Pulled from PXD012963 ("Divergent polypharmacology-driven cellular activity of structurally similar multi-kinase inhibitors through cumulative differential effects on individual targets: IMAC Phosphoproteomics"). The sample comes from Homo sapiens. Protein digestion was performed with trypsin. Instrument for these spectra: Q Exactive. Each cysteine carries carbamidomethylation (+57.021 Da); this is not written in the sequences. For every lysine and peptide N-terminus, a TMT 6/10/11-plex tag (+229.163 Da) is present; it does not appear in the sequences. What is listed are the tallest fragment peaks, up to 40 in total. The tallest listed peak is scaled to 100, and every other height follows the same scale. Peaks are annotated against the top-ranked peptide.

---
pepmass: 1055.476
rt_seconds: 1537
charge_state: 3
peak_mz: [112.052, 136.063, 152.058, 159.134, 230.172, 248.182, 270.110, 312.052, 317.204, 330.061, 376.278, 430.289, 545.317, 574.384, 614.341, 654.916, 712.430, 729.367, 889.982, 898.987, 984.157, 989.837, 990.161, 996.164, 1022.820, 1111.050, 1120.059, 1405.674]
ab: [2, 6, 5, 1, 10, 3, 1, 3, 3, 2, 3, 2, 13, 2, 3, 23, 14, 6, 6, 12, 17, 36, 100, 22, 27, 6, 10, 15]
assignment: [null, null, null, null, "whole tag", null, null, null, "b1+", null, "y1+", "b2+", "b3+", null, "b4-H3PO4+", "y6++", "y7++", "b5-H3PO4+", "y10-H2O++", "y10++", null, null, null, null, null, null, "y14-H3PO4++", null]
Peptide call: SLDS[Phospho]DES[Phospho]EDEEDDYQQKRK via the M+1 peak - secure, 99%
PTMs: phosphorylation on S4 and phosphorylation on S7
Monoisotopic mass: 3162.3888 Da
Share of listed intensity explained: 30%
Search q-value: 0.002
Protein: 28 kDa heat- and acid-stable phosphoprotein (PDAP1, Q13442)
Location: 57-75
Neutral mass: 3163.406 Da (M+1 peak)